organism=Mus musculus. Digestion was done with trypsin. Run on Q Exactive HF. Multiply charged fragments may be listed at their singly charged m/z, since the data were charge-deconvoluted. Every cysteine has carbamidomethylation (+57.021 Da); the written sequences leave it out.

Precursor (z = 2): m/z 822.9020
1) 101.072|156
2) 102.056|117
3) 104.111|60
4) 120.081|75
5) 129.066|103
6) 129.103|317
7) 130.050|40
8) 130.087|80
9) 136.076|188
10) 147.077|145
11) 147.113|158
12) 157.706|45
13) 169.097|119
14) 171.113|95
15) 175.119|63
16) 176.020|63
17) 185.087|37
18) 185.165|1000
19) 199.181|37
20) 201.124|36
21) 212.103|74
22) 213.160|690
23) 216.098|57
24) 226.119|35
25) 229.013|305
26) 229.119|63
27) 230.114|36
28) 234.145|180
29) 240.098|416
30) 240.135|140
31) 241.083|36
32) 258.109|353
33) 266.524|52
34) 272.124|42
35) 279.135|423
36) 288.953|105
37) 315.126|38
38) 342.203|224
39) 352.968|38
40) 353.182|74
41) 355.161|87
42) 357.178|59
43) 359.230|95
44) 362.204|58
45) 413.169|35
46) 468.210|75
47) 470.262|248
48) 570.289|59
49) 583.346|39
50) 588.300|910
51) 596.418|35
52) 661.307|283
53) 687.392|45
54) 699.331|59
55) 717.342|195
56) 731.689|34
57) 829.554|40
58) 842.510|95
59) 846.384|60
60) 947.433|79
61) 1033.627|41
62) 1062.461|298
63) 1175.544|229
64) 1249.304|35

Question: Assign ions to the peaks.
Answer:
147.11 → y_1+ +K
234.15 → y_2+ +S
362.20 → y_3+ +Q
588.30 → y_5+ +PE
717.34 → y_6+ +E
846.38 → y_7+ +E
947.43 → y_8+ +T
1062.46 → y_9+ +D
1175.54 → y_10+ +L
213.16 → b_2+ +LV
342.20 → b_3+ +E
470.26 → b_4+ +Q
583.35 → b_5+ +L
129.10 → y_1-H2O+
130.09 → y_1-NH3+
570.29 → y_5-H2O+
699.33 → y_6-H2O+
185.17 → a_2+
201.12 → int(VE-CO)
216.10 → int(QS)
229.12 → int(VE)
230.11 → int(EQ-CO)
240.10 → int(EQ-H2O)
258.11 → int(EQ)
355.16 → int(PEQ)
357.18 → int(VEQ)
101.07 → imm Q
102.06 → imm E

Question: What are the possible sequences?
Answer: LVEQLDTEEPEQSK (prob. 99%)

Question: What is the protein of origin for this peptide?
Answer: Small ribosomal subunit protein mS27 (Mrps27, Q8BK72), residues 314 to 327.

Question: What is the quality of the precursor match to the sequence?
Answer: Referenced to the computed m/z of 822.9018, the error is +0.3 ppm.

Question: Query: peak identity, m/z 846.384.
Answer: Identity of m/z 846.384: y_7+ - the last 7 residues (EEPEQSK), charge 1+.

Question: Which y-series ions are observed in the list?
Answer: y1, y2, y3, y5, y6, y7, y8, y9 and y10.